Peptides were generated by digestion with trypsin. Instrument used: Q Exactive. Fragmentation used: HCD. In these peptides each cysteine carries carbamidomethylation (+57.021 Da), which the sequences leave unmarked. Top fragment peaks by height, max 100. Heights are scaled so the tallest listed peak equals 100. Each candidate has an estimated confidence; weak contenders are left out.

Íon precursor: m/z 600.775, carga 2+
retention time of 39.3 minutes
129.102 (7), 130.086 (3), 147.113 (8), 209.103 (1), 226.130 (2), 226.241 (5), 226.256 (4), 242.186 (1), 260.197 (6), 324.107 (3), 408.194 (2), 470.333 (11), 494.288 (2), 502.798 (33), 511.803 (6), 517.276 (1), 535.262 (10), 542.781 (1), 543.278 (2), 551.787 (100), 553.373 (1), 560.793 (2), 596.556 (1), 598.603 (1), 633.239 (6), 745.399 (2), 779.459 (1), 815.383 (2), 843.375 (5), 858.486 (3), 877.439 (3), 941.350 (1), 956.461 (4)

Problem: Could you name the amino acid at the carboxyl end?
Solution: Lysine, written K.

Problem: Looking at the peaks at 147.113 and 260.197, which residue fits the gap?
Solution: Spacing 113.084 -> leucine or isoleucine (L/I), residue mass 113.084.

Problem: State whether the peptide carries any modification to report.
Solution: Modified: yes (phosphorylation on S1 and phosphorylation on T5).

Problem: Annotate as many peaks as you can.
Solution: 147.113: y1 +K | 260.197: y2 +L | 470.333: y4 +PL | 877.439: y7 +PET(ph) | 517.276: y8²⁺ +R | 324.107: b2 +S(ph)R | 941.350: b7 | 129.102: y1-H2O | 130.086: y1-NH3 | 242.186: y2-H2O | 553.373: y5-H3PO4 | 779.459: y7-H3PO4 | 226.130: b2-H3PO4 | 633.239: b5-H3PO4 | 843.375: b7-H3PO4 | 956.461: b8-H3PO4 | 551.787: precursor-H3PO4²⁺

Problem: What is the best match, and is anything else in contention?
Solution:
#1 S(ph)RPET(ph)PLLK (99%)

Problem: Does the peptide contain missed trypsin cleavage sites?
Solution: Zero missed sites.

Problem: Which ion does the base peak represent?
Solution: The ion observed at m/z 551.787 is precursor-H3PO4²⁺. It represents the whole peptide after loss of phosphoric acid.